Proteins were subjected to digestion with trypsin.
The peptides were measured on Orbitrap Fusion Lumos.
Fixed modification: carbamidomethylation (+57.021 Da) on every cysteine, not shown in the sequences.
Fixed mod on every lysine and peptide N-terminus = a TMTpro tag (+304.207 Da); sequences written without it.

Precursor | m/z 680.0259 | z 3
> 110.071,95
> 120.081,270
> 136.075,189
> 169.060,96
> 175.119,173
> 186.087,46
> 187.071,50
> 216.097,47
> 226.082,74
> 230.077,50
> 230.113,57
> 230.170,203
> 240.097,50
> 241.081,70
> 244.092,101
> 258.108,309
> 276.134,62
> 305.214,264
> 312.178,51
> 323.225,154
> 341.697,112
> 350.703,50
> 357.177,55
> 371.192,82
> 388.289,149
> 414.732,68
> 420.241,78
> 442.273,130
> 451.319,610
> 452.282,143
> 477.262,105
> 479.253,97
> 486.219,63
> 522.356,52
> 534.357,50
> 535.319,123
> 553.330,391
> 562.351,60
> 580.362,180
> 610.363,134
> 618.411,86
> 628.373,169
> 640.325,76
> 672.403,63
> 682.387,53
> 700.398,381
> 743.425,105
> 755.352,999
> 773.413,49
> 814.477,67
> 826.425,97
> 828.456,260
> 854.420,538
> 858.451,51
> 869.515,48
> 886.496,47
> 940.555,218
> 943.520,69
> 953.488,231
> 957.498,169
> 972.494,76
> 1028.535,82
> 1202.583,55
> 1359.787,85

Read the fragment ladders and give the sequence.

The neutral mass of the precursor (m/z 680.0259, 3+) is 2037.056 Da.

From a start of water plus a proton (19.018), the y ions read from the C-terminal end:
y1 451.319: +432.301 = K(+304.21)
y2 580.362: +129.043 = E
y3 743.425: +163.063 = Y
y4 858.451: +115.026 = D
y5 972.494: +114.043 = N
From the last y ion to the intact peptide (MH+): 1065.57 = residues left unassigned

Reading from the N-terminal end, the b series starts at a proton (1.007):
b2 477.262: +476.255 = maybe D + G, after taking off the terminal +304.21; order not shown
b3 640.325: +163.063 = Y
b4 755.352: +115.027 = D
b5 854.420: +99.068 = V
b6 953.488: +99.068 = V

Given the precursor mass, the b ion at 953.488 and the y ion at 972.494 break bonds that are 113.09 apart: L/I

Combined: [476.255 Da]YDVVLNDYEK. These steps give only the mass of each gap. L stands for leucine or isoleucine, which have the same mass.

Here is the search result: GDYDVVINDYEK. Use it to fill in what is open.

[+304.2071]-GD weighs 476.256, for the gap of 476.255.
The peptide's calculated mass is 2037.055 Da.

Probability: 0.99
Assignments: imm. Y at 136.075, intact tag at 305.214, y1 at 451.319, b2 at 477.262, y2-H2O at 562.351, y2 at 580.362, b3 at 640.325, y3 at 743.425, b4 at 755.352, a5 at 826.425, b5 at 854.420, y4 at 858.451, b6 at 953.488, y5 at 972.494